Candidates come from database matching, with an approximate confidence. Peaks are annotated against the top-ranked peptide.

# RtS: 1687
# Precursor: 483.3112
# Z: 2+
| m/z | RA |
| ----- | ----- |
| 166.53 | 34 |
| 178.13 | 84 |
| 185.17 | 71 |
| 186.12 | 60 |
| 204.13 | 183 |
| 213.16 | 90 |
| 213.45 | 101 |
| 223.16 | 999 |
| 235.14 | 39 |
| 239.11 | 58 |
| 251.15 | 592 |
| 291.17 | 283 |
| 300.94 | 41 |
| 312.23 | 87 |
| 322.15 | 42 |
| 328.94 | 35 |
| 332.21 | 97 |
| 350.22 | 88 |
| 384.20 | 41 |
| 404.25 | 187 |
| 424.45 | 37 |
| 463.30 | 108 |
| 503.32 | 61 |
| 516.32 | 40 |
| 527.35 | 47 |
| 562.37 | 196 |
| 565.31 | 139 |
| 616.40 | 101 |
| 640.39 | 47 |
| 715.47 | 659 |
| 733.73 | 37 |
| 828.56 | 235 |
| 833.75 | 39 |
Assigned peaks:
* 204.13 = y2 +GK
* 291.17 = y3 +S
* 404.25 = y4 +L
* 503.32 = y5 +V
* 616.40 = y6 +L
* 715.47 = y7 +V
* 828.56 = y8 +I
* 251.15 = b2 +HI
* 350.22 = b3 +V
* 463.30 = b4 +L
* 562.37 = b5 +V
* 186.12 = y2-H2O
* 332.21 = b3-H2O
* 223.16 = a2
* 185.17 = IV-CO internal
* 213.16 = IV internal
* 312.23 = VLV internal
First choice: HIVLVLSGK (prob. 99%)
Mods: none
Elemental formula: C45H80N12O11
Calculated monoisotopic mass: 964.6070 Da
Matched intensity: 83%
Bond coverage: 7 of 8
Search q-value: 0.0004

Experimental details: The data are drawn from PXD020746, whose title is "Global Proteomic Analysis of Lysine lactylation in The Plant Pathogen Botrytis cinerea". Proteome-wide survey of lysine lactylation in the necrotrophic plant pathogen Botrytis cinerea. Mycelial proteins from a pooled set of cultures were digested, lactylated peptides were enriched with a pan anti-lactyllysine antibody and identified by LC-MS/MS; there is no comparison between conditions. Recorded for this sample: organism: Botrytis cinerea; strain: B05.10; material: mycelium; genotype: wild type; medium: YEPD; extract: anti-lactyllysine enriched tryptic peptides. Proteolysis: trypsin. Recorded with HCD fragmentation (instrument: Q Exactive HF).